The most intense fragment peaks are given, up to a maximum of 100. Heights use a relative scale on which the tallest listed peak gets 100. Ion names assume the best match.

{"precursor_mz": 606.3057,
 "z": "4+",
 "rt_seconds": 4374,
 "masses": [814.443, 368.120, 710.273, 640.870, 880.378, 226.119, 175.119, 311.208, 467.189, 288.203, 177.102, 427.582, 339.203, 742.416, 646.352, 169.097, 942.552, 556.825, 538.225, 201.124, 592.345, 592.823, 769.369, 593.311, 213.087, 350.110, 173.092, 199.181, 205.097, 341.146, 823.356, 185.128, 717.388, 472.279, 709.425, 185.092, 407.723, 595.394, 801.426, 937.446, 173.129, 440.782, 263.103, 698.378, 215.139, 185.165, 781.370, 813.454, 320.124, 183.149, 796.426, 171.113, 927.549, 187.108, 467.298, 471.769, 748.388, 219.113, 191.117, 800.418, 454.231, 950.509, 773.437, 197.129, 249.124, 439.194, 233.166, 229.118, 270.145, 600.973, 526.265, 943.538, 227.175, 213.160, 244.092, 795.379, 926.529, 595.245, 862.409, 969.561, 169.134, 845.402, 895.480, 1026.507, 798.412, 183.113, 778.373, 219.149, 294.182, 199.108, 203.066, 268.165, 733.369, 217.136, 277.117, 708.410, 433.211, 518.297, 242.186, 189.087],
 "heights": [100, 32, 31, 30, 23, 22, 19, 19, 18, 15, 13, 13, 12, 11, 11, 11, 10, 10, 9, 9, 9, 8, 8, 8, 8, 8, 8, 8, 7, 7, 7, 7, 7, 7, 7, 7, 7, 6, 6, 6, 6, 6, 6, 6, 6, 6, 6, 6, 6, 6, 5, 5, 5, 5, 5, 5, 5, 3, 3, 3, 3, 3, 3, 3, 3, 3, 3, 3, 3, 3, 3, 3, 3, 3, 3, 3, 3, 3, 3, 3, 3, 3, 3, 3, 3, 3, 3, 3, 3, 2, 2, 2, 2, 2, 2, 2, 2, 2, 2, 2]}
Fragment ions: y1 +R 175.119, y2 +L 288.203, y4 +TE 518.297, y6 +GA 646.352, y7 +A 717.388, y8 +P 814.443, y8^2+ 407.723, y9^2+ +K 471.769, y11^2+ +GL 556.825, y12^2+ +A 592.345, y13^2+ +P 640.870, y13^3+ 427.582, y14^2+ +D 698.378, b3 +DDH 368.120, b4 +V 467.189, b5 +A 538.225, b6 +G 595.245, b7 +D 710.273, b8 +L 823.356, b9 +G 880.378, y8-H2O 796.426, b3-H2O 350.110, a2 203.066, a4 439.194, internal-PA 169.097, internal-VA 171.113, internal-AT 173.092, internal-GF-CO 177.102, internal-DP-CO 185.092, internal-DL-CO 201.124, internal-GF 205.097, internal-DP 213.087, internal-PAG 226.119, internal-DL 229.118, internal-LK 242.186, internal-AGD 244.092, internal-FD 263.103, internal-GFD 320.124, internal-PAGL 339.203, internal-DPAG 341.146, internal-DLGF 433.211, internal-PAGLK 467.298
Leading candidate: DDHVAGDLGFDPAGLKPAGATELR [0.99]
Calculated mass: 2421.1925 Da; Backbone bonds with an ion: 18 of 23; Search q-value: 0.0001; Protein match: Uncharacterized protein (PANT1444_LOCUS19713, A0A7S0I2E6); Taxon: Phaeocystis antarctica; Neutral mass: 2421.194 Da; Stretches of unproven order: D1-H3, G14-L15, G19-A20, T21-E22

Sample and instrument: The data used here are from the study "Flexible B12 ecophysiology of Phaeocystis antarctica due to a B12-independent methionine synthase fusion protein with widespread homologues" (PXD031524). Source organism: Phaeocystis antarctica. Proteolytic enzyme: trypsin. Analysis was carried out on Q Exactive.